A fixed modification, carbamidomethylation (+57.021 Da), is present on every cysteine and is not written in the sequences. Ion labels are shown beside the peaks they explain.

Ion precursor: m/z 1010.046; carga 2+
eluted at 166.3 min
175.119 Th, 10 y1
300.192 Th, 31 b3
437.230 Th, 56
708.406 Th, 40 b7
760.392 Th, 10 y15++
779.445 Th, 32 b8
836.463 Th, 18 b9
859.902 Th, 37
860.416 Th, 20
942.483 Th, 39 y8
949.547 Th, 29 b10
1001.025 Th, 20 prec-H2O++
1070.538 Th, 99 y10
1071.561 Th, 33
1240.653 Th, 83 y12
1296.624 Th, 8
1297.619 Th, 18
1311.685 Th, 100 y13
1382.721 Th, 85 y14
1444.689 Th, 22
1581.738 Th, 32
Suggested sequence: SLVLSHAAGIGAPLDDDLVR (0.90)
Chemical formula: C88H147N25O29; Monoisotopic mass: 2018.0797 Da; Bonds covered: 9 of 19; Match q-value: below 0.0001; From protein: Histidine ammonia-lyase (hutH, Q88CZ7); Protein positions: 79-98; Protein's organism: Pseudomonas putida; Observed mass: 2018.077 Da

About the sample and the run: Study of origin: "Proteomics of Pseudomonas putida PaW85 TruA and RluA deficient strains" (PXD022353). Derived from Pseudomonas putida KT2440. Experimental condition: strain: PaW85 (KT2440 isogenic); material: whole cells; genotype: truA deletion; medium: M9 glucose + casamino acids; time: mid-log phase. Proteolysis was carried out with trypsin. MS used: LTQ Orbitrap XL.